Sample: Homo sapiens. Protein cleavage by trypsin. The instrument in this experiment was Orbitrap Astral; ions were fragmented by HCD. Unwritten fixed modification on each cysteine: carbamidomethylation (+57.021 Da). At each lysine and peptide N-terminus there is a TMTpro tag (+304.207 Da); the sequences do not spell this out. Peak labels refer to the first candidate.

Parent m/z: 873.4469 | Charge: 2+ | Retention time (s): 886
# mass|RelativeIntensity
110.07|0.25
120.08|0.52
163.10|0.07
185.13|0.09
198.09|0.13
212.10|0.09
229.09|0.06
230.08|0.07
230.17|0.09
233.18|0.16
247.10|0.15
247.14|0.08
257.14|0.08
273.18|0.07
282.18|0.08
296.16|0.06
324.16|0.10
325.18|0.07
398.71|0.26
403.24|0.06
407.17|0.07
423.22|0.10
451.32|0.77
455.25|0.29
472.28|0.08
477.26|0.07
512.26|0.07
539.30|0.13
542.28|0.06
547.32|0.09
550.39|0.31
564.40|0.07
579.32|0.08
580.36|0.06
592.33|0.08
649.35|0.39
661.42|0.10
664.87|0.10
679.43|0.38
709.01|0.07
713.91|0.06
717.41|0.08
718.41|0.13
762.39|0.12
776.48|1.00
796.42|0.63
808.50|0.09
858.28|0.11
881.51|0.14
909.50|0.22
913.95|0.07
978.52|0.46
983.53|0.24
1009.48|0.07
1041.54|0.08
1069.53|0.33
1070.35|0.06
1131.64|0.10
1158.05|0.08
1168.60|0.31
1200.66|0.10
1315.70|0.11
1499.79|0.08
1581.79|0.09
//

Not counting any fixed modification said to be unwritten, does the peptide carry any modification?
The answer is no.

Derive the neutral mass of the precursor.
The m/z less the proton mass (1.00728), all multiplied by 2, is 1744.879 Da.

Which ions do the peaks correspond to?
247.10 (y(2)), 592.33 (b(3)), 649.35 (b(4)), 796.42 (b(5)), 909.50 (b(6)), 1069.53 (b(7)), 1168.60 (b(8)), 1499.79 (b(11)), 229.09 (y(2)-18), 230.08 (y(2)-17), 881.51 (a(6)), 1041.54 (a(7)), 407.17 (CVF internal), 120.08 (immonium F)

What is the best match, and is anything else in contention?
TGEGFLCVFAINN
Estimated confidence: high, 99%

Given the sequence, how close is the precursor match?
The calculated m/z comes out at 873.4462, for an error of +0.8 ppm.

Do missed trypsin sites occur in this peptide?
No missed cleavages.